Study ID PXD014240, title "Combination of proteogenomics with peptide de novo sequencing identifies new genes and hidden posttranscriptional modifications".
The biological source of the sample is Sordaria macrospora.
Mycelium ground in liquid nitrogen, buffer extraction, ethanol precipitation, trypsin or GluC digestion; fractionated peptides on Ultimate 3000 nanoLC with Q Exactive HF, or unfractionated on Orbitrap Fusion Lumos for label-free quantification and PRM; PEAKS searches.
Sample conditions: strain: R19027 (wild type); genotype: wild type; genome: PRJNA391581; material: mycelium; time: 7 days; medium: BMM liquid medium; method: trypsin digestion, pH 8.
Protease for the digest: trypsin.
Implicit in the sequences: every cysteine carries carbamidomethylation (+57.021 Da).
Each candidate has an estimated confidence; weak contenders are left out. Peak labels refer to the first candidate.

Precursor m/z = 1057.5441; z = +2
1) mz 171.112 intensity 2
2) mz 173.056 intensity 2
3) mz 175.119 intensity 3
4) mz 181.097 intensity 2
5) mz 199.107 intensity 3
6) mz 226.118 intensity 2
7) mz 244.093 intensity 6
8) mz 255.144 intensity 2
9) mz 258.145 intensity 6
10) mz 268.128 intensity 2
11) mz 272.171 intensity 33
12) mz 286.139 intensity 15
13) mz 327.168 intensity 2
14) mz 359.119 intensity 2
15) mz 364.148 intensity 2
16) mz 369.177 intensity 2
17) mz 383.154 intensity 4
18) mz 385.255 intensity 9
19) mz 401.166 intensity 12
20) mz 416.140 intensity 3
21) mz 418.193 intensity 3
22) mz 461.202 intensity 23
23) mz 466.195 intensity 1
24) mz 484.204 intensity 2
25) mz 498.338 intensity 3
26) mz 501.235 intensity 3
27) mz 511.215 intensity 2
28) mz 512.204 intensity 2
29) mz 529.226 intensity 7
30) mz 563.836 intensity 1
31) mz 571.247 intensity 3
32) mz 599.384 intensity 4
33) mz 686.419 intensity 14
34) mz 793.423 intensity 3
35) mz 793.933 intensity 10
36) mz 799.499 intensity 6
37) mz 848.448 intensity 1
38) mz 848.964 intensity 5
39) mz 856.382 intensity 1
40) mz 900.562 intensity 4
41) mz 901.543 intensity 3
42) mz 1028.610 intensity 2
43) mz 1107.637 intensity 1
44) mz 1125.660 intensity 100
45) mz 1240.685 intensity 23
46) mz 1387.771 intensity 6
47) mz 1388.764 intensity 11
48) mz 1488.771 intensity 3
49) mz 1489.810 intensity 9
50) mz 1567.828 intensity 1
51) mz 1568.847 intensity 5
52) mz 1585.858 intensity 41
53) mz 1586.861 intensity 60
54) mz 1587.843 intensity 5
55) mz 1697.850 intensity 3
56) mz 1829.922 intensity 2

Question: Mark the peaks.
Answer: 175.119: y1, 272.171: y2, 385.255: y3, 498.338: y4, 599.384: y5, 686.419: y6, 799.499: y7, 1028.610: y9, 1125.660: y10, 1240.685: y11, 1387.771: y12, 1585.858: y14, 793.423: y14^2, 173.056: b2, 286.139: b3, 401.166: b4, 529.226: b5, 255.144: y2-17, 1107.637: y10-18, 1567.828: y14-18, 1568.847: y14-17, 848.448: y15-18^2, 268.128: b3-18, 383.154: b4-18, 511.215: b5-18, 512.204: b5-17, 856.382: b8-18, 258.145: a3, 171.112: GI internal, 181.097: PT-18 internal, 199.107: PT internal, 226.118: QP internal, 244.093: DQ internal, 327.168: QPT internal, 364.148: TFD internal, 461.202: PTFD internal, 1586.861: y14 isotope

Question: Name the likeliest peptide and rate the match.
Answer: DGIDQPTFDPQTLSTLIPR (0.99)

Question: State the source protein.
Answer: Ankyrin repeat protein (SMACR_01231, A0A8S8ZIC5), residues 200 to 218.

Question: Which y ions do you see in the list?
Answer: y1, y2, y3, y4, y5, y6, y7, y9, y10, y11, y12 and y14.

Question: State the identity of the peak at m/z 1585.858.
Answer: The peak at m/z 1585.858 is assigned to y14, which represents the last 14 residues (PTFDPQTLSTLIPR), charge 1+.